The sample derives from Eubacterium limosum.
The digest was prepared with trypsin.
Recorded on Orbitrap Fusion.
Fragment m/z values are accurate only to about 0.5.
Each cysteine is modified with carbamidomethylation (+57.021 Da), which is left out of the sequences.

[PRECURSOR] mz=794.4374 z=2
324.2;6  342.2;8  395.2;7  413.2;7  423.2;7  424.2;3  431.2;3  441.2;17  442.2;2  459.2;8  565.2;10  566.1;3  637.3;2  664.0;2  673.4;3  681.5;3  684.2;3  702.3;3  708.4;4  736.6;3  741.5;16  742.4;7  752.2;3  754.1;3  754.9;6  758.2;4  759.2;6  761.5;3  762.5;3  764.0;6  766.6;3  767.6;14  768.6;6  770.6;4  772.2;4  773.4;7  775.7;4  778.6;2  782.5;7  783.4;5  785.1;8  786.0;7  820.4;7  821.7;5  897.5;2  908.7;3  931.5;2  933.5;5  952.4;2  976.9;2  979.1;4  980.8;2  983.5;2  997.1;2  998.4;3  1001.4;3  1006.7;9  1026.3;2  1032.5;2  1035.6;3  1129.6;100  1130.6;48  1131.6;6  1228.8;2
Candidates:
1. EETVPVLFNALVEK (confidence 0.90)
Modified residues: none; Elemental formula: C73H118N16O23; Monoisotopic mass: 1586.8556 Da; Backbone bonds with an ion: 5 of 13; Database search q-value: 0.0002; From protein: Glutamate--tRNA ligase (gltX, A0ABT5UKU7); Protein positions: 407-420; Protein's organism: Eubacterium limosum; Observed mass: 1586.860 Da; Order taken from the database: E1-T3, P5-V6, N9-K14
Marked peaks: {"342.2": "b3-H2O", "431.2": "a4", "441.2": "b4-H2O", "442.2": "b4-H2O 13C", "459.2": "b4", "565.2": "y10^2+", "637.3": "b6-H2O", "673.4": "y6", "785.1": "precursor-H2O^2+", "820.4": "y7", "897.5": "b8-H2O", "933.5": "y8", "1129.6": "y10", "1130.6": "y10 13C", "1228.8": "y11"}